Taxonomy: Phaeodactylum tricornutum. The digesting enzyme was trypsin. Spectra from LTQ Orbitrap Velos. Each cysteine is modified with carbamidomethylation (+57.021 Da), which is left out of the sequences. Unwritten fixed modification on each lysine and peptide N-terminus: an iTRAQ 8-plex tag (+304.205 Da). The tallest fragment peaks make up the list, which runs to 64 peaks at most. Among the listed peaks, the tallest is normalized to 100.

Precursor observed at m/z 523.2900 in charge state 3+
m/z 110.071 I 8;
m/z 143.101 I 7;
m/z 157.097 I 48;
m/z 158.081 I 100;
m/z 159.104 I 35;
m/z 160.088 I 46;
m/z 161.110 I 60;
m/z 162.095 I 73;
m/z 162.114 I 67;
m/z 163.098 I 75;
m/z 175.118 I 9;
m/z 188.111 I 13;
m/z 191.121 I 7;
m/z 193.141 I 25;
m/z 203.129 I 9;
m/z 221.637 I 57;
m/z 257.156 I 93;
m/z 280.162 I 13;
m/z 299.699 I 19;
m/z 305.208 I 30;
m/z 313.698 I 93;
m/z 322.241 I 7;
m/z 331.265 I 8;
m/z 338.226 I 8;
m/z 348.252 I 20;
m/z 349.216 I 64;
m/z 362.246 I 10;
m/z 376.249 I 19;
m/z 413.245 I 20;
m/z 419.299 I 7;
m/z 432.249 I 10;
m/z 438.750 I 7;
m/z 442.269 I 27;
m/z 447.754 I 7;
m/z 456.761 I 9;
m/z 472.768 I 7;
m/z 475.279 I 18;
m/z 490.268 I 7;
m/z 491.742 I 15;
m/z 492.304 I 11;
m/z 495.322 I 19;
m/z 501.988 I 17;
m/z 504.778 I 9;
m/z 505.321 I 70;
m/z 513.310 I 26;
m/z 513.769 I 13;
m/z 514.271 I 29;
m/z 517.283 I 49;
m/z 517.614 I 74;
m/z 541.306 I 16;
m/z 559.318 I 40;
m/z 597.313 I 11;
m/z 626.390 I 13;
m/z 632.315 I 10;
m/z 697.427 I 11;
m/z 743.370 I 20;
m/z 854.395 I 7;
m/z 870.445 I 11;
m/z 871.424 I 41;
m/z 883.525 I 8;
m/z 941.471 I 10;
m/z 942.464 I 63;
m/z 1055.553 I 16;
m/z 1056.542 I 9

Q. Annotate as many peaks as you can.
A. 175.118 -> y1 +R, 559.318 -> y5, 280.162 -> y5²⁺, 743.370 -> y7 +SN[Ammonia-loss], 871.424 -> y8 +Q, 942.464 -> y9 +A, 1055.553 -> y10 +L, 442.269 -> b1 +H, 221.637 -> b1²⁺, 513.310 -> b2 +A, 257.156 -> b2²⁺, 626.390 -> b3 +L, 313.698 -> b3²⁺, 697.427 -> b4 +A, 349.216 -> b4²⁺, 413.245 -> b5²⁺ +Q, 456.761 -> b6²⁺ +S, 597.313 -> b9²⁺ +N[Ammonia-loss]PS, 541.306 -> y5-H2O, 854.395 -> y8-NH3, 447.754 -> b6-H2O²⁺, 632.315 -> b10-NH3²⁺, 517.283 -> p-H2O³⁺, 517.614 -> p-NH3³⁺, 110.071 -> imm(H)

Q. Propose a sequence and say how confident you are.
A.
  HALAQSN[Ammonia-loss]PSSLR: 0.90

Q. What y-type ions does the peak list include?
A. y1, y5, y7, y8, y9 and y10.

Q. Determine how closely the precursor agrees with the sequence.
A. The error is +3.9 ppm relative to the theoretical m/z of 523.2880.